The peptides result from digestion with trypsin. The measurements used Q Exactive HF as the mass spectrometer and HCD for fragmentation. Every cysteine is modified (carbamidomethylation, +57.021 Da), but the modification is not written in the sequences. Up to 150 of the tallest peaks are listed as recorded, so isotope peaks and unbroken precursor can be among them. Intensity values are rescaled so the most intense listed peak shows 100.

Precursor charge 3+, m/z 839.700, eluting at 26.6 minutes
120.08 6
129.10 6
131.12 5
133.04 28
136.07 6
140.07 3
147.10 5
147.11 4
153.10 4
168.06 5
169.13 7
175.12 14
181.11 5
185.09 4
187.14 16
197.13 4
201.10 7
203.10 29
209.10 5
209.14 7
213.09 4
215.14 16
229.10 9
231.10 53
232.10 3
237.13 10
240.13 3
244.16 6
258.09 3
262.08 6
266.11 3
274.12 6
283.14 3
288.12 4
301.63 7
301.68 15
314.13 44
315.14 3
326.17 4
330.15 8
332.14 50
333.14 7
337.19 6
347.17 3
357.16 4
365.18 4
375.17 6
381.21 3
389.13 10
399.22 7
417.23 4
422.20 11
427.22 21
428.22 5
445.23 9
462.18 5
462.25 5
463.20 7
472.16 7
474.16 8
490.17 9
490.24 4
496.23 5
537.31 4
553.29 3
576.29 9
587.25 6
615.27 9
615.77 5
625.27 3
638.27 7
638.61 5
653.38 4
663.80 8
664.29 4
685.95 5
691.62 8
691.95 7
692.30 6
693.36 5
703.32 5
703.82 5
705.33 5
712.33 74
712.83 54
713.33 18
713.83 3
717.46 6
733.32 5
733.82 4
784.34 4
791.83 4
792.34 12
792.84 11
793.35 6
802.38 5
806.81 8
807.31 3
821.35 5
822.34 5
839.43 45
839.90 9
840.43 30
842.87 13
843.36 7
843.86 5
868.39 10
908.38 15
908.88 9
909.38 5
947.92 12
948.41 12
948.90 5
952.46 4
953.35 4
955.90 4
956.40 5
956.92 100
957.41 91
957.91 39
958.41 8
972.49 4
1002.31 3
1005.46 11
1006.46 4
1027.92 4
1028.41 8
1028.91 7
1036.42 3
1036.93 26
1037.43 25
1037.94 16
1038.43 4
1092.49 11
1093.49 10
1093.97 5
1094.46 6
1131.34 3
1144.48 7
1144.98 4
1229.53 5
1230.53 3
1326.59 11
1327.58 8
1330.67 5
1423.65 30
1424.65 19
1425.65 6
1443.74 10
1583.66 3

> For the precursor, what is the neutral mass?
The value is 2516.078 Da, the product of (m/z − 1.00728) and 3.

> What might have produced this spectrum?
* TETLCPMTCPPHSHYELCQR - almost certain

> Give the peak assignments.
* 175.12 = y1 +R
* 463.20 = y3 +CQ
* 576.29 = y4 +L
* 705.33 = y5 +E
* 868.39 = y6 +Y
* 1005.46 = y7 +H
* 1092.49 = y8 +S
* 1229.53 = y9 +H
* 615.27 = y9++
* 1326.59 = y10 +P
* 663.80 = y10++
* 1423.65 = y11 +P
* 712.33 = y11++
* 1583.66 = y12 +C
* 792.34 = y12++
* 842.87 = y13++ +T
* 908.38 = y14++ +M
* 956.92 = y15++ +P
* 1036.93 = y16++ +C
* 231.10 = b2 +TE
* 332.14 = b3 +T
* 445.23 = b4 +L
* 703.32 = y11-H2O++
* 703.82 = y11-NH3++
* 947.92 = y15-H2O++
* 1027.92 = y16-H2O++
* 1028.41 = y16-NH3++
* 213.09 = b2-H2O
* 314.13 = b3-H2O
* 427.22 = b4-H2O
* 587.25 = b5-H2O
* 203.10 = a2
* 417.23 = a4
* 187.14 = int TL-CO
* 197.13 = int TL-H2O
* 201.10 = int PM-CO
* 215.14 = int TL
* 229.10 = int PM
* 258.09 = int CP
* 262.08 = int TC
* 274.12 = int LC
* 330.15 = int PMT
* 357.16 = int TLC-H2O
* 375.17 = int TLC
* 389.13 = int CPM
* 490.17 = int CPMT
* 133.04 = imm. C(cam)
* 136.07 = imm. Y
* 232.10 = b2 iso1
* 315.14 = b3-H2O iso1
* 333.14 = b3 iso1
* 428.22 = b4-H2O iso1
* 615.77 = y9++ iso1
* 664.29 = y10++ iso1
* 712.83 = y11++ iso1
* 713.33 = y11++ iso2
* 713.83 = y11++ iso3
* 792.84 = y12++ iso1
* 793.35 = y12++ iso2
* 843.36 = y13++ iso1
* 908.88 = y14++ iso1
* 909.38 = y14++ iso2
* 948.41 = y15-H2O++ iso1
* 957.41 = y15++ iso1
* 957.91 = y15++ iso2
* 958.41 = y15++ iso3
* 1006.46 = y7 iso1
* 1028.91 = y16-NH3++ iso1
* 1037.43 = y16++ iso1
* 1037.94 = y16++ iso2
* 1038.43 = y16++ iso3
* 1093.49 = y8 iso1
* 1230.53 = y9 iso1
* 1327.58 = y10 iso1
* 1424.65 = y11 iso1
* 1425.65 = y11 iso2

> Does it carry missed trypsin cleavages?
There are none.